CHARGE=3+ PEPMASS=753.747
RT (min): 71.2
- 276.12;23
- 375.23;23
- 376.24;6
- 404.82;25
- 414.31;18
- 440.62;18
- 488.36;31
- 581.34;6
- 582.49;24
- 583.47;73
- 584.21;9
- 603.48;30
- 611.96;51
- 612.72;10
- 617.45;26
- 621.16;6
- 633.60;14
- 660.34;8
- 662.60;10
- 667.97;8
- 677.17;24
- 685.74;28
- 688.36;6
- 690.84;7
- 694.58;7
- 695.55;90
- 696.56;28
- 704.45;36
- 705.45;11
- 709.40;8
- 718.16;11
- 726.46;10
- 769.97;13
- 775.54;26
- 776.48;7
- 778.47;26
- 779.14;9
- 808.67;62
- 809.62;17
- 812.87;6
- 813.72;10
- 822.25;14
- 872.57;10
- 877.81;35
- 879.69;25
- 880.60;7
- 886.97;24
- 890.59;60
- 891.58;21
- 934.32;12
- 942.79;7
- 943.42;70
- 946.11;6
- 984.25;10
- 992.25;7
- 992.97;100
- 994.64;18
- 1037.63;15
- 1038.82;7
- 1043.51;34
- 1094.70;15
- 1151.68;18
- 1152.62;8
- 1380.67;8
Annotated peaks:
y2 276.12
y3 375.23
y4 488.36
y5 617.45
y6 704.45
y7 775.54
y8 890.59
y9 1037.63
y10 1094.70
y11 1151.68
y12++ 633.60
y13 1380.67
y13++ 690.84
y14++ 726.46
b2 414.31
b4 582.49
b5 695.55
b6 808.67
b6++ 404.82
b7 879.69
b7++ 440.62
b8 994.64
b10++ 583.47
b11++ 611.96
b12++ 685.74
b14++ 778.47
b15++ 822.25
b17++ 943.42
b18++ 992.97
b19++ 1043.51
y8-H2O 872.57
b15-H2O++ 812.87
b16-H2O++ 877.81
b17-H2O++ 934.32
y3 M+1 376.24
b5 M+1 696.56
y6 M+1 705.45
y7 M+1 776.48
b6 M+1 809.62
b7 M+1 880.60
y8 M+1 891.58
y9 M+1 1038.82
y11 M+1 1152.62
Peptide call: [+229.1629]-ALPAIIADNGGFDASELVTR (confident, 99%)
Modifications: a TMT 6/10/11-plex tag on the N-terminus
Formula: C97[13C]4H164N25[15N]O32
Calculated monoisotopic mass: 2258.2110 Da
Share of listed intensity explained: 84%
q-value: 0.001
Protein: CCT-beta (PECAL_2P28440, A0A8J2SFG9)
Position in protein: 439-458
Organism: Pelagomonas calceolata
Order not fixed by the main ion series: A1-L2, P3-A4

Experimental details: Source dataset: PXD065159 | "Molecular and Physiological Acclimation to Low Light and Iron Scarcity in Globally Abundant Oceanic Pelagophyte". This one is from Pelagomonas calceolata. Conditions of this sample: strain: CCMP1756; material: cells; medium: Aquil synthetic seawater; mixed conditions: iron replete, deplete and resupply at high and low light, day and night, plus pooled reference; fraction: 10. Digestion was done with trypsin. The peptide ions were fragmented by CID; the mass spectrometer was LTQ Orbitrap Velos. Expect fragment mass errors of up to 0.5 m/z.